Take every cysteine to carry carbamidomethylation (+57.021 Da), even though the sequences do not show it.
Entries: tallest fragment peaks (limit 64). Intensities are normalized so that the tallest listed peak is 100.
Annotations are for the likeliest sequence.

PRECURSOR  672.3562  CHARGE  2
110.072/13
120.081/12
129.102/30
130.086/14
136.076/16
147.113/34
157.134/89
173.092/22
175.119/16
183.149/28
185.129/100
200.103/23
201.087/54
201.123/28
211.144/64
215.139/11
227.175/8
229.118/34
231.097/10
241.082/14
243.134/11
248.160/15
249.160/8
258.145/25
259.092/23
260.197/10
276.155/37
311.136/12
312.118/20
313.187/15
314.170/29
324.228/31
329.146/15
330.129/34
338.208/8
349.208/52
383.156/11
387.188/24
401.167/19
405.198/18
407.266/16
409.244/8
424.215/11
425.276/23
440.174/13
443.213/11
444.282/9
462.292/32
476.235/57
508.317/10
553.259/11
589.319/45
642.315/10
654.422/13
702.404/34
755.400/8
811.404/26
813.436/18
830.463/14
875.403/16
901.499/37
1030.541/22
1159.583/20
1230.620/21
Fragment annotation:
m/z 185.129: b2
m/z 157.134: a2
m/z 476.235: y4
m/z 201.087: int. AE
m/z 589.319: y5
m/z 901.499: y8
m/z 276.155: y2
m/z 147.113: y1
m/z 702.404: y6
m/z 330.129: int. AEE
m/z 129.102: y1-H2O
m/z 314.170: b3
m/z 258.145: y2-H2O
m/z 387.188: y3-H2O
m/z 200.103: int. AQ
m/z 259.092: int. EE
m/z 1030.541: y9
m/z 173.092: int. AE-CO
m/z 1230.620: y11
m/z 312.118: int. AEE-H2O
m/z 1159.583: y10
m/z 401.167: int. AEEA
m/z 405.198: y3
m/z 813.436: y7-NH3
m/z 329.146: int. EAQ
m/z 313.187: int. AQL
m/z 241.082: int. EE-H2O
m/z 830.463: y7
m/z 130.086: y1-NH3
m/z 311.136: int. EAQ-H2O
m/z 443.213: b4
m/z 642.315: b6
m/z 231.097: int. EE-CO
m/z 227.175: int. LL
m/z 755.400: b7
Call: IAEEAQLLAEEK (high, 99%)
Calculated monoisotopic mass: 1342.6980 Da
Precursor error: -0.1 ppm
Cleavages seen: 11 of 11
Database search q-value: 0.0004
Residues the ladder does not order: none

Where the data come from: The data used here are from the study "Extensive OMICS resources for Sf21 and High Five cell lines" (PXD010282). Species listed for the study: Spodoptera frugiperda and Trichoplusia ni. Experimental condition: strain: Sf21; material: cells; extract: tryptic peptides, high pH reversed-phase prefractionated; method: MaxQuant Andromeda peak list, HCD FTMS. Protease for the digest: trypsin. Note that fragments of known charge are reported as if singly charged.